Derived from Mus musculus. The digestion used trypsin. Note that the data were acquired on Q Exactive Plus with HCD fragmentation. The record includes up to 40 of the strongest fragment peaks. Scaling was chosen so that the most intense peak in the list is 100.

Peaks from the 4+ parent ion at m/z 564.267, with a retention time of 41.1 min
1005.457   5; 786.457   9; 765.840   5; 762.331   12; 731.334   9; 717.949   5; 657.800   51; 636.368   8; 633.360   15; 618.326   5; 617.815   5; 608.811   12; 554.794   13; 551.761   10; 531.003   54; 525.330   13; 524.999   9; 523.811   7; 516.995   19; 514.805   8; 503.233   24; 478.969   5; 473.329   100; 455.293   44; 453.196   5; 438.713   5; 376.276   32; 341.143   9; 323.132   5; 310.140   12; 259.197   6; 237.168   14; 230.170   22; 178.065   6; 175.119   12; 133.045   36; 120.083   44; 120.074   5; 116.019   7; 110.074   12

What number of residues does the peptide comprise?
The peptide has 14 residues.

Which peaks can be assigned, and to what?
376.28 is y1; 473.33 is y2; 237.17 is y2++; 633.36 is y3; 438.71 is b5++; 1005.46 is b6; 503.23 is b6++; 551.76 is b7++; 657.80 is b9++; 731.33 is b10++; 455.29 is b2-H3PO4; 608.81 is b9-H3PO4++; 310.14 is internal PPD; 453.20 is internal PPEE; 120.08 is imm. F; 230.17 is cleaved tag

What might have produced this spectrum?
(+229.16)-RS(+79.97)PPEEPPDFC(+57.02)C(+57.02)PK(+229.16)
Estimated confidence: 0.99
Not ruled out: none